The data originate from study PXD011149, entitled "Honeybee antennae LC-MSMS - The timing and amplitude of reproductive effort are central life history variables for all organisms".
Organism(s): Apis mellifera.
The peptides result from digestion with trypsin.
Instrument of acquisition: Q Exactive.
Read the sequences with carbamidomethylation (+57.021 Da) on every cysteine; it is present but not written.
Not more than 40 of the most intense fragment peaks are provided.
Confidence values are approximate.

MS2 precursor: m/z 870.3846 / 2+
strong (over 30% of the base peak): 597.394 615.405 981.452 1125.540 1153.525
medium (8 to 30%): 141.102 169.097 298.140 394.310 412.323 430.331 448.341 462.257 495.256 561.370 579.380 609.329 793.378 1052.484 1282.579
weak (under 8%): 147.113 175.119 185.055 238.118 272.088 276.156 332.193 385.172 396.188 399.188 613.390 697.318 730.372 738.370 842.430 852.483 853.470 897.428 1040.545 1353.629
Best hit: DSSPAETAGGEEFSVEK
Conf.: very high
Modified residues: none | Chemical formula: C72H110N18O32 | Share of listed intensity explained: 33% | Cleavages seen: 10 of 16 | Protein match: Heterochromatin protein 1 (410395, A0A7M7R4G9) | Observed mass: 1738.755 Da | Residues the ladder does not order: D1-P4, G9-E11, S14-V15
Annotation:
147.113 y1 +K
276.156 y2 +E
462.257 y4 +SV
609.329 y5 +F
738.370 y6 +E
981.452 y9 +GGE
1052.484 y10 +A
1153.525 y11 +T
1282.579 y12 +E
1353.629 y13 +A
185.055 b2-H2O
272.088 b3-H2O
298.140 internal-PAE
385.172 internal-SPAE
399.188 internal-PAET